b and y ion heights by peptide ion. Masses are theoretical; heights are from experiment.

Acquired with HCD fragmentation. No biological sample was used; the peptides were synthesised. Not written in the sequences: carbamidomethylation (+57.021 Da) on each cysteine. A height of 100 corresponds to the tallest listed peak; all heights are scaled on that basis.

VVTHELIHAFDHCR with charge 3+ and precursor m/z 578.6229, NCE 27
175.119 5 y1
199.144 19 b2
236.608 1 y3(2+)
300.192 3 b3
335.150 1 y2
403.174 12 y6(2+)
465.264 18 b8(2+)
471.704 13 y7(2+)
472.209 23 y3
500.782 12 b9(2+)
528.246 3 y8(2+)
566.293 4 b5
574.317 2 b10(2+)
584.788 7 y9(2+)
587.235 8 y4
631.830 7 b11(2+)
649.309 20 y10(2+)
679.377 5 b6
717.838 26 y11(2+)
734.304 19 y5
768.362 100 y12(2+)
792.461 10 b7
805.341 19 y6
817.896 10 y13(2+)
929.520 2 b8
942.400 9 y7
1055.484 3 y8
1297.611 1 y10

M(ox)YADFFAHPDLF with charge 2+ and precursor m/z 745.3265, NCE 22
166.086 42 y1
279.170 10 y2
311.106 59 b2
382.143 46 b3
491.250 29 y4
497.170 24 b4
606.245 14 b10(2+)
628.309 20 y5
644.238 12 b5
662.787 100 b11(2+)
671.809 6 y11(2+)
699.346 33 y6
791.307 18 b6
846.414 41 y7
862.344 9 b7
993.483 30 y8
999.403 29 b8
1108.510 68 y9
1179.547 85 y10
1211.483 9 b10
1324.567 9 b11
1342.610 9 y11

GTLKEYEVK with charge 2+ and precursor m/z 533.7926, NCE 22
147.113 27 y1
159.076 3 b2
246.181 100 y2
375.224 2 y3
398.216 6 y6(2+)
400.255 3 b4
411.206 1 b7(2+)
454.758 24 y7(2+)
505.282 5 y8(2+)
529.298 8 b5
538.287 10 y4
667.330 19 y5
692.361 3 b6
795.425 15 y6
821.404 64 b7
908.509 6 y7
920.472 18 b8

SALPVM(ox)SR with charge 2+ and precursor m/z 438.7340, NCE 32
159.076 32 b2
175.119 11 y1
262.151 4 y2
272.160 5 b3
303.157 56 y5(2+)
359.699 4 y6(2+)
409.186 15 y3
508.255 20 y4
605.308 100 y5
718.392 7 y6

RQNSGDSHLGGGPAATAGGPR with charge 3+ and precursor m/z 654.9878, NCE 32
175.119 1 y1
272.172 2 y2
386.215 3 y4
399.210 6 b3
441.694 86 b8(2+)
457.252 4 y5
484.749 4 y12(2+)
498.236 25 b9(2+)
526.747 20 b10(2+)
541.291 5 y13(2+)
555.258 11 b11(2+)
558.299 9 y6
583.768 23 b12(2+)
609.821 5 y14(2+)
629.337 10 y7
632.295 2 b13(2+)
653.337 16 y15(2+)
658.290 36 b6
667.813 8 b14(2+)
700.374 5 y8
703.332 6 b15(2+)
745.322 41 b7
753.856 2 b16(2+)
789.374 2 b17(2+)
797.426 23 y9
846.396 1 b19(2+)
854.448 12 y10
882.381 22 b8
903.927 1 y20(2+)
911.469 21 y11
968.491 100 y12
995.465 1 b9
1081.575 27 y13
1166.530 3 b12

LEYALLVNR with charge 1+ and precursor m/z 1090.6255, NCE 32
175.119 68 y1
243.134 21 b2
289.162 14 y2
388.230 9 y3
406.197 34 b3
477.234 88 b4
501.314 16 y4
590.318 87 b5
614.398 10 y5
685.436 10 y6
703.403 48 b6
802.471 16 b7
848.499 100 y7

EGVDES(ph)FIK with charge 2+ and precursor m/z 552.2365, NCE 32
147.113 100 y1
187.071 33 b2
260.197 25 y2
407.265 11 y3
574.264 25 y4
703.306 14 y5
818.333 59 y6
917.402 11 y7
974.423 6 y8

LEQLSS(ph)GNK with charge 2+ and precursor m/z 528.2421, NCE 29
147.113 30 y1
243.134 100 b2
318.177 19 y3
371.193 59 b3
407.179 13 y7(2+)
572.208 40 y5
685.292 53 y6
795.328 33 b7
813.350 12 y7
942.393 18 y8

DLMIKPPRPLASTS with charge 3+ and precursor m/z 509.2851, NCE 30
104.052 13 immonium M
106.050 88 y1
207.098 25 y2
229.118 75 b2
360.159 100 b3
463.259 11 y9(2+)
473.243 22 b4
476.276 3 b8(2+)
527.306 11 y10(2+)
581.344 8 b10(2+)
583.848 2 y11(2+)
601.338 1 b5
616.863 31 b11(2+)
649.368 16 y12(2+)
660.379 54 b12(2+)
710.903 29 b13(2+)
828.457 3 y8
925.510 24 y9
1053.605 3 y10
1319.750 1 b12

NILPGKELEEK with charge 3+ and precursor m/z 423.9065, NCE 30
147.113 6 y1
228.134 8 b2
276.155 8 y2
341.218 2 b3
388.213 2 y6(2+)
405.198 2 y3
416.724 4 y7(2+)
465.251 100 y8(2+)
518.282 5 y4
521.793 13 y9(2+)
647.325 5 y5
775.420 3 y6
832.441 14 y7
929.494 7 y8

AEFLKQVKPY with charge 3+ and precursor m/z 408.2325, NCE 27
182.081 8 y1
201.087 35 b2
279.134 100 y2
348.155 6 b3
381.729 27 y6(2+)
407.229 13 y3
408.734 2 b7(2+)
438.271 23 y7(2+)
506.297 7 y4
511.805 97 y8(2+)
576.327 33 y9(2+)
634.356 18 y5
717.393 1 b6
762.451 24 y6
875.535 6 y7

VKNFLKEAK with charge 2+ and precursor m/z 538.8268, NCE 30
147.113 13 y1
218.150 15 y2
228.171 20 b2
347.193 5 y3
425.245 2 y7(2+)
489.282 38 b4
730.461 2 b6
735.440 1 y6
849.483 100 y7
859.504 5 b7
930.541 4 b8
977.578 6 y8